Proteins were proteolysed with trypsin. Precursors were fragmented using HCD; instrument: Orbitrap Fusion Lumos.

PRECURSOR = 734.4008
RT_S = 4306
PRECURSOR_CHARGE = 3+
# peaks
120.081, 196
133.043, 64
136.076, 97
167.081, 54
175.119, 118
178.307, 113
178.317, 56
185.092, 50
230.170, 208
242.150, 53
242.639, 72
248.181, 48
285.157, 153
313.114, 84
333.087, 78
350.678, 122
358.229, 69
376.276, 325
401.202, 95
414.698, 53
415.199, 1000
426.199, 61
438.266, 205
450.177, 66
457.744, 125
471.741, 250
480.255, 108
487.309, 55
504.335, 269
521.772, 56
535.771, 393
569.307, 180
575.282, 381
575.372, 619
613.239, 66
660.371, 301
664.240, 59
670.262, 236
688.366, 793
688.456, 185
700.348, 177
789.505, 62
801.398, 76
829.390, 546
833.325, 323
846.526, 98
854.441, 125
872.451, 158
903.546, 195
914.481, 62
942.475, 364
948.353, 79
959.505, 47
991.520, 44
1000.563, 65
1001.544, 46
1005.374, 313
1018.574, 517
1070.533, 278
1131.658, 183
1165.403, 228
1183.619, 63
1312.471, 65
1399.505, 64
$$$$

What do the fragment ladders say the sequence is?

A neutral mass of 2200.181 Da follows from the precursor at m/z 734.4008 with charge 3+.

From a start of water plus a proton (19.018), the y ions read from the C-terminal end:
y1 376.276: +357.258 = K(+229.16)
y2 504.335: +128.059 = Q
y3 575.372: +71.037 = A
y4 688.456: +113.084 = L/I
y5 789.505: +101.049 = T
y6 846.526: +57.021 = G
y7 903.546: +57.020 = G
y8 1018.574: +115.028 = a mass that would fit D
y9 1131.658: +113.084 = L/I
MH+ - last y ion: 1069.53 = residues not identified by this step

b ladder, read from the N-terminal end, beginning with a proton (1.007):
b2 438.266: +437.259 = possibly A + H, after taking off the terminal +229.16
b3 569.307: +131.041 = M
b4 700.348: +131.041 = M
b5 829.390: +129.042 = E
b6 942.475: +113.085 = L/I
b7 1070.533: +128.058 = Q
b8 1183.619: +113.086 = L/I

From these steps alone: {437.259}MMELQL{115.028}GGTLAQK[TMT6plex]. L = Leu or Ile.

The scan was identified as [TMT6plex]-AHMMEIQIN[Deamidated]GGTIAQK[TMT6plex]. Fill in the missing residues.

Gap 437.259 -> [TMT6plex]-AH (437.259)
Gap 115.028 -> N[Deamidated] (115.027)
Total: 2200.175 Da calculated, 2200.181 Da from the precursor.

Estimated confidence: 99%
What each peak is: b5 2+ (415.20); y3 (575.37); b5 (829.39); y8 (1018.57); b7 2+ (535.77); b6 (942.48); y1 (376.28); b7 (1070.53); y2 (504.34); b6 2+ (471.74); cleaved tag (230.17); b2 (438.27); y7 (903.55); y4 (688.46); y9 (1131.66); b3 (569.31); b4 (700.35); b3 2+ (285.16); b4 2+ (350.68); y6 (846.53); a5 (801.40); y8-H2O (1000.56); b8 (1183.62); y5 (789.51); a6 (914.48); y2-NH3 (487.31); internal IQ (242.15); y8-NH3 (1001.54)